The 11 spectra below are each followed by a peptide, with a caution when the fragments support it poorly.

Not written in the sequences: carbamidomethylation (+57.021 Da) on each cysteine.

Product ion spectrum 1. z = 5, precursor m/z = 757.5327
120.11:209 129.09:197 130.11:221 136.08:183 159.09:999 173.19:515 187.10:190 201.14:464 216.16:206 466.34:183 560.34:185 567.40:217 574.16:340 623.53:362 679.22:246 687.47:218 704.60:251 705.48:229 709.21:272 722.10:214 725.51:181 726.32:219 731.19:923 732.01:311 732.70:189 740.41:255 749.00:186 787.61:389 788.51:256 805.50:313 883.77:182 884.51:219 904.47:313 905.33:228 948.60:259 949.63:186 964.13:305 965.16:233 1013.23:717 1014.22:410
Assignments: no assignments
Sequence: unidentified

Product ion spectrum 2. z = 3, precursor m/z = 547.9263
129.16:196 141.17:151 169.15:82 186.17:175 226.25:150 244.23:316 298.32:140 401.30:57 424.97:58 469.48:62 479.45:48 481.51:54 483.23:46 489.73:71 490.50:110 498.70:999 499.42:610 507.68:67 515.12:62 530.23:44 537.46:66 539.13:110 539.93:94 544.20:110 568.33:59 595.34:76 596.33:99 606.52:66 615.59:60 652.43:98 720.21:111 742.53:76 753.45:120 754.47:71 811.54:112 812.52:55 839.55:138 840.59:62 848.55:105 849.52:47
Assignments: 401.30 [y3], 595.34 [y5], 652.43 [y6], 848.55 [y8], 424.97 [y8²⁺], 537.46 [y10²⁺], 186.17 [b2], 615.59 [y12-H3PO4²⁺], 169.15 [b2-NH3], 568.33 [b6-H3PO4], 849.52 [y8 isotope]
Sequence: ANESS(+79.97)PKPVGPPPER [80%]; or ANES(+79.97)SPKPVGPPPER [20%]

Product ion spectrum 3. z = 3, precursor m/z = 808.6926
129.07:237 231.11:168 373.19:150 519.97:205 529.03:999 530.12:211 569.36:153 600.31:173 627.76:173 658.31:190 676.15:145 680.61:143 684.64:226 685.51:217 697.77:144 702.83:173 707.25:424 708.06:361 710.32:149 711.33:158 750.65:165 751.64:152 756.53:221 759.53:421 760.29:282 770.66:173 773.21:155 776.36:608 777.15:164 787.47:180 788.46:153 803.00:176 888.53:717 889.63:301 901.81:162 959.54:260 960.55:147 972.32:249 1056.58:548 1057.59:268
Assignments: no assignments
Sequence: unidentified

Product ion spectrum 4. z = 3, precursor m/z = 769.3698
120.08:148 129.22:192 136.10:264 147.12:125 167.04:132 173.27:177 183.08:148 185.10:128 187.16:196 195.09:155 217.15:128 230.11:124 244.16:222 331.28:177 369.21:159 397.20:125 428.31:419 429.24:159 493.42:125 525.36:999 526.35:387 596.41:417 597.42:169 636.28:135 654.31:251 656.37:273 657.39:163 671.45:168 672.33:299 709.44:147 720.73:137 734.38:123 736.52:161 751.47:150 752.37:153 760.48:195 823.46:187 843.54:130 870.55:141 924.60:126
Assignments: 147.12 [y1], 331.28 [y3], 428.31 [y4], 525.36 [y5], 596.41 [y6], 709.44 [y7], 924.60 [y9], 230.11 [b3], 129.22 [y1-H2O], 217.15 [y2-NH3], 656.37 [b7-H3PO4], 870.55 [b9-H3PO4], 493.42 [b6-H3PO4 or b10-H3PO4²⁺], 136.10 [imm Y], 429.24 [y4 isotope], 526.35 [y5 isotope], 597.42 [y6 isotope]
Sequence: AASPPS(+79.97)YTLDLGESQLAPPPSK [55%]; or AAS(+79.97)PPSYTLDLGESQLAPPPSK [20%]; or AASPPSYT(+79.97)LDLGESQLAPPPSK [15%]; or AASPPSYTLDLGES(+79.97)QLAPPPSK [5%]

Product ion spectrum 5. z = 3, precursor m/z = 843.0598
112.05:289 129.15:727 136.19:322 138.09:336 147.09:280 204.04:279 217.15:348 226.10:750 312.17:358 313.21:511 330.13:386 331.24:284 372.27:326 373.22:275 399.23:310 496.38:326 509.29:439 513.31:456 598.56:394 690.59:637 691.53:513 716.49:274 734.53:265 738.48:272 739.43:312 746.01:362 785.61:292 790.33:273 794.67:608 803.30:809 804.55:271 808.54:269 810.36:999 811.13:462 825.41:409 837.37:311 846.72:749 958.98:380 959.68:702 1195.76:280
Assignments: no assignments
Sequence: unknown

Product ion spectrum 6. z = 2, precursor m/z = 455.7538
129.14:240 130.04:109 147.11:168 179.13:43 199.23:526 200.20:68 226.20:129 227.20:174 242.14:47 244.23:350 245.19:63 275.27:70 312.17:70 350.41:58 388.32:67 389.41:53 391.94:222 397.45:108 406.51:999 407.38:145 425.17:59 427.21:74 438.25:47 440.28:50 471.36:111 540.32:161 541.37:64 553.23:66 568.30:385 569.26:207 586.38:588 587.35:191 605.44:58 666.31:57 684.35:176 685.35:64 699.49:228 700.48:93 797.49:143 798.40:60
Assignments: 147.11 [y1], 275.27 [y2], 388.32 [y3], 684.35 [y5], 797.49 [y6], 227.20 [b2], 129.14 [y1-H2O], 471.36 [y4-H3PO4], 586.38 [y5-H3PO4], 699.49 [y6-H3PO4], 350.41 [y6-H3PO4²⁺], 425.17 [b4-H3PO4], 199.23 [a2], 406.51 [precursor-H3PO4²⁺], 587.35 [y5-H3PO4 isotope], 685.35 [y5 isotope], 700.48 [y6-H3PO4 isotope], 798.40 [y6 isotope]
Sequence: LLDT(+79.97)LKK [50%]; or LIDT(+79.97)IKK [50%]

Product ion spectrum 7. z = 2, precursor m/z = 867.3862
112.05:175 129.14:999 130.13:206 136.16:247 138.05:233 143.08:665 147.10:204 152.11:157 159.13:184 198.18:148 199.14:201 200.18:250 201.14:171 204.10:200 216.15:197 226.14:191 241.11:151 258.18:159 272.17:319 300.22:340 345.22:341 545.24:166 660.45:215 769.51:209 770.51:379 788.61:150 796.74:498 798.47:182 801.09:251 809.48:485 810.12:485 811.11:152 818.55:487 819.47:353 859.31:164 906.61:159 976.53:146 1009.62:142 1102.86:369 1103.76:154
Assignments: no assignments
Sequence: unassigned

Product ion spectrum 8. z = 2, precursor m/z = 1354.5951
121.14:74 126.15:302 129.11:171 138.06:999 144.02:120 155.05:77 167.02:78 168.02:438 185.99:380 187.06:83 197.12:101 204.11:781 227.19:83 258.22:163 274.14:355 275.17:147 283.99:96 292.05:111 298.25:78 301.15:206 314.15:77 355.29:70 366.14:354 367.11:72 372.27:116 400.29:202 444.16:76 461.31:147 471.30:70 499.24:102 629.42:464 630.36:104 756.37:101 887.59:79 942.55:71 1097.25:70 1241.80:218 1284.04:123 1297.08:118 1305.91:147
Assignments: 275.17 [y2], 461.31 [y4], 629.42 [y6], 887.59 [y8], 1241.80 [y11], 185.99 [b2], 301.15 [b3], 400.29 [b4], 499.24 [b5], 756.37 [b7], 942.55 [b8], 129.11 [y1-H2O], 258.22 [y2-NH3], 444.16 [y4-NH3], 168.02 [b2-H2O], 283.99 [b3-NH3], 372.27 [a4], 471.30 [a5], 1305.91 [precursor-H3PO4²⁺], 630.36 [y6 isotope]
Sequence: GQDVVQEWQETS(+79.97)PTREEPAGEQK [80%]; or GQDVVQEWQET(+79.97)SPTREEPAGEQK [15%]

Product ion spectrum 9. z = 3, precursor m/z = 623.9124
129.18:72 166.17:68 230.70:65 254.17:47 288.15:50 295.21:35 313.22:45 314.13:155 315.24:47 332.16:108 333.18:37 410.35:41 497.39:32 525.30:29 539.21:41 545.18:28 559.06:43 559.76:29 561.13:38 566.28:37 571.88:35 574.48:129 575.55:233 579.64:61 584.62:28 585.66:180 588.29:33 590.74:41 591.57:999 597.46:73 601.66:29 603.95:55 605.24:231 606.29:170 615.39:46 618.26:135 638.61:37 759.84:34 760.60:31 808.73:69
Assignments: 575.55 [y4], 603.95 [y9²⁺], 254.17 [b2], 497.39 [b5], 590.74 [b10²⁺], 313.22 [y2-H2O], 314.13 [y2-NH3], 759.84 [y13-H3PO4²⁺], 566.28 [b6-H3PO4], 129.18 [a1], 591.57 [precursor-H3PO4³⁺], 618.26 [precursor-H2O³⁺]
Sequence: RPAGDS(+79.97)EEEEDDERR [99%]
Bonds covered: 5 of 14

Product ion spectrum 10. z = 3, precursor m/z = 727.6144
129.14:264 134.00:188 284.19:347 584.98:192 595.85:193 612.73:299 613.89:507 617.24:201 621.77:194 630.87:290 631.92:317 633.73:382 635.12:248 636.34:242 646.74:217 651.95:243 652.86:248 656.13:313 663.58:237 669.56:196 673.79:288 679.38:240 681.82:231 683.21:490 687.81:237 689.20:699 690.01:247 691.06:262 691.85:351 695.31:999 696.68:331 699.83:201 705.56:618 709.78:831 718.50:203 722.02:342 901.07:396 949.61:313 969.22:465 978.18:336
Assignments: no assignments
Sequence: unidentified

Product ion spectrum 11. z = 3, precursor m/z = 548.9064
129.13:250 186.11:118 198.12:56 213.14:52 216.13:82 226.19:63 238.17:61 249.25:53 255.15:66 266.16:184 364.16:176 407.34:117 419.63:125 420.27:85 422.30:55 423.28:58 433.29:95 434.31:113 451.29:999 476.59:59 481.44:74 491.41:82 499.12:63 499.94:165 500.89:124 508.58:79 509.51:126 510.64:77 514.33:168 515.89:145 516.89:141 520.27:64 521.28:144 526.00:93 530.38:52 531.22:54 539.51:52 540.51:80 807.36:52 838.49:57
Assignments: no assignments
Sequence: none found

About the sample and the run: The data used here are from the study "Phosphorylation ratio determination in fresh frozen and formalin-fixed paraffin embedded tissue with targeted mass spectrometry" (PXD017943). The sample under study is from Homo sapiens. Tandem mass spectra were obtained on Orbitrap Fusion Lumos. Fragment tolerance: 0.5 m/z.